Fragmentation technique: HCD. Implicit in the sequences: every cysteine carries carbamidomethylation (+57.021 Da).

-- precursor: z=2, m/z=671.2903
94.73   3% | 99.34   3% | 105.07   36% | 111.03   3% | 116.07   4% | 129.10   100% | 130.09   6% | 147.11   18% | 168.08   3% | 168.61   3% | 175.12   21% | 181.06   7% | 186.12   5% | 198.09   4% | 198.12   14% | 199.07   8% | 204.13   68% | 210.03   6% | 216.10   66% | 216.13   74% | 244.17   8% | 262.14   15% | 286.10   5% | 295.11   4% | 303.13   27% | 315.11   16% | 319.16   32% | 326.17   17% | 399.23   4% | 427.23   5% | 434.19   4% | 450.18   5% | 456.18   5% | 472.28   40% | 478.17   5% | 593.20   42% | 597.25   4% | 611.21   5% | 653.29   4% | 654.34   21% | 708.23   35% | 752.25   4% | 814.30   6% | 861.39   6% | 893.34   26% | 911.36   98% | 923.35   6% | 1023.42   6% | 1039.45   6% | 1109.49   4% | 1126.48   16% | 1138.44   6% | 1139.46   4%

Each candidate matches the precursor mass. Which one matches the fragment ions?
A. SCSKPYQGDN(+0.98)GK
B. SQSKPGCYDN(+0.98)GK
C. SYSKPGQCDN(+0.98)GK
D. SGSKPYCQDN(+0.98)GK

The answer is B, SQSKPGCYDN(+0.98)GK. The counts of b and y ions that match are 6 for A, 14 for B, 6 for C and 6 for D.

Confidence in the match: near certain
Annotated peaks: 129.10 is y1-H2O, 130.09 is y1-NH3, 147.11 is y1, 186.12 is y2-H2O, 198.09 is b2-H2O, 198.12 is int(SK-H2O), 199.07 is b2-NH3, 204.13 is y2, 216.10 is b2, 216.13 is int(SK), 286.10 is b3-NH3, 303.13 is b3, 315.11 is int(PGC), 319.16 is y3, 434.19 is y4, 456.18 is y8++, 478.17 is int(PGCY), 593.20 is int(PGCYD), 597.25 is y5, 708.23 is int(PGCYDN(+0.98)), 814.30 is y7, 893.34 is y8-H2O, 911.36 is y8, 1023.42 is b9, 1039.45 is y9, 1126.48 is y10, 1138.44 is b10